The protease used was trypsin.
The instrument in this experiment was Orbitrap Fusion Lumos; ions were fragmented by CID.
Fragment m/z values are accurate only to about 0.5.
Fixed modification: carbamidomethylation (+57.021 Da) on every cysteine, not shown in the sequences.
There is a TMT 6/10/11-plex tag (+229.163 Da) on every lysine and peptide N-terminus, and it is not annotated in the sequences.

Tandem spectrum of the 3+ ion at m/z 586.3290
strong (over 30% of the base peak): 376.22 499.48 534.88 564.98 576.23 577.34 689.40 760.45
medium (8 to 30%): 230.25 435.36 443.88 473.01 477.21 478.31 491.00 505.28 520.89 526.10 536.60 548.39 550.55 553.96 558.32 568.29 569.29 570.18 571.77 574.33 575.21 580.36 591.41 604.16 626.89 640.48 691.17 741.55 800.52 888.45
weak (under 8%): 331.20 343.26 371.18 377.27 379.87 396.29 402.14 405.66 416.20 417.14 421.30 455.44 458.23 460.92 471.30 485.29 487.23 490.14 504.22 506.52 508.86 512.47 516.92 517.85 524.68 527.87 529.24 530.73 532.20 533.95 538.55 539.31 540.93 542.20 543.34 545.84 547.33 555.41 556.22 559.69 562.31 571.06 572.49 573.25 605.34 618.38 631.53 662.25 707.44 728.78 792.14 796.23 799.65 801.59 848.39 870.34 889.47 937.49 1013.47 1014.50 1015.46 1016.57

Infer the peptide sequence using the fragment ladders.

Precursor m/z = 586.3290, charge = 3+, neutral mass = 1755.965 Da.

Reading the y ions from the C-terminus, with water plus a proton (19.018) as the start:
y1 376.22: +357.20 = K(+229.16)
y2 505.28: +129.06 = E
y3 576.23: +70.95 = A
y4 689.40: +113.17 = L/I
y5 760.45: +71.05 = A
y6 888.45: +128.00 = Q
y7 1016.57: +128.12 = Q
Between the last y ion and the whole peptide (MH+): 740.40 = an unassigned stretch

That gives [740.40 Da]QQALAEK; these steps do not settle the rest. Mass does not tell L from I, so L stands for either.

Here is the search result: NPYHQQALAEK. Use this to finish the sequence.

[+229.1629]-NPYH weighs 740.381, for the gap of 740.40.
Whole peptide: calculated 1755.967 Da, measured 1755.965.

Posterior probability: 0.99
Peak assignments: 376.22: y1 | 505.28: y2 | 576.23: y3 | 689.40: y4 | 760.45: y5 | 888.45: y6 | 1016.57: y7 | 508.86: y7^2 | 577.34: y8^2 | 707.44: y10^2 | 604.16: b3 | 435.36: b5^2 | 499.48: b6^2 | 534.88: b7^2 | 591.41: b8^2 | 626.89: b9^2 | 691.17: b10^2 | 487.23: y2-18 | 558.32: y3-18 | 568.29: y8-18^2 | 580.36: precursor-18^3 | 377.27: y1 iso1 | 605.34: b3 iso1 | 889.47: y6 iso1